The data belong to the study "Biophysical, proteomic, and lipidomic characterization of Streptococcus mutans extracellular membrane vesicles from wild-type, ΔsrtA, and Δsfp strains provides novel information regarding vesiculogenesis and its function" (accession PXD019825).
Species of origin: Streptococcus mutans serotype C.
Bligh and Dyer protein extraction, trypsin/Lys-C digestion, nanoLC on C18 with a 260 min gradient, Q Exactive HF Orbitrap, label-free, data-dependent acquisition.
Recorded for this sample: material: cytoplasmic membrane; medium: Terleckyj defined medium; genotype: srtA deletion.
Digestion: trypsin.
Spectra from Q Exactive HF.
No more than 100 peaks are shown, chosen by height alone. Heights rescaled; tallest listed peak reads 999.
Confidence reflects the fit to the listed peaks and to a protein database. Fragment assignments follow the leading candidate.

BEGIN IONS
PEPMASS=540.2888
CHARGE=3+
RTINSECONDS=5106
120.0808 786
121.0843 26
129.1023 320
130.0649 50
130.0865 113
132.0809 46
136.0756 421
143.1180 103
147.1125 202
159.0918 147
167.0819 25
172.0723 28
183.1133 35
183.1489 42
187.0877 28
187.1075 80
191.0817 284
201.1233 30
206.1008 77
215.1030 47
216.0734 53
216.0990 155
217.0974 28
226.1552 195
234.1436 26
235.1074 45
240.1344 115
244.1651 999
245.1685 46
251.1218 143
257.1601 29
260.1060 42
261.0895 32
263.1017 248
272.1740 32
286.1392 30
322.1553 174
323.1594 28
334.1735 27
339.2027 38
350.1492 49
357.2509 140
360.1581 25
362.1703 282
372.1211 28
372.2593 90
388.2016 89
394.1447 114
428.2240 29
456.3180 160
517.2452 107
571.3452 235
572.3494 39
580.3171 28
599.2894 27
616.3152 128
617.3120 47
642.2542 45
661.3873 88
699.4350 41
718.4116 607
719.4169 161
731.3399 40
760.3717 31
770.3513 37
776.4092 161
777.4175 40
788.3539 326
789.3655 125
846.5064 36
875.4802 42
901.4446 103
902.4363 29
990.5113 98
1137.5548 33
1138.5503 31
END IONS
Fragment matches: b2-H2O^2 = 120.0808; y1-H2O = 129.1023; y1-NH3 = 130.0865; y1 = 147.1125; internal VD-CO = 187.1075; internal VD = 215.1030; y2-H2O = 226.1552; internal FD-CO = 235.1074; b2-NH3 = 240.1344; y2 = 244.1651; y2 M+1 = 245.1685; b2 = 257.1601; internal QM = 260.1060; internal ME = 261.0895; internal FD = 263.1017; internal DGI = 286.1392; y3 = 357.2509; internal MEV = 360.1581; internal FDV = 362.1703; b3 = 388.2016; y4 = 456.3180; b4 = 517.2452; y5 = 571.3452; y5 M+1 = 572.3494; b5-NH3 = 599.2894; b5 = 616.3152; y6 = 718.4116; y6 M+1 = 719.4169; b6 = 731.3399; b7-H2O = 770.3513; b7 = 788.3539; b8 = 901.4446
Best candidate: KQMEVDGIFDVLPK
Confidence: very high, 99%
Molecular formula: C73H119N17O22S
Monoisotopic mass: 1617.8436 Da
Bond coverage: 12 of 13
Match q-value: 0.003
Protein: Small ribosomal subunit protein uS2 (rpsB, Q8DS11)
Organism: Streptococcus mutans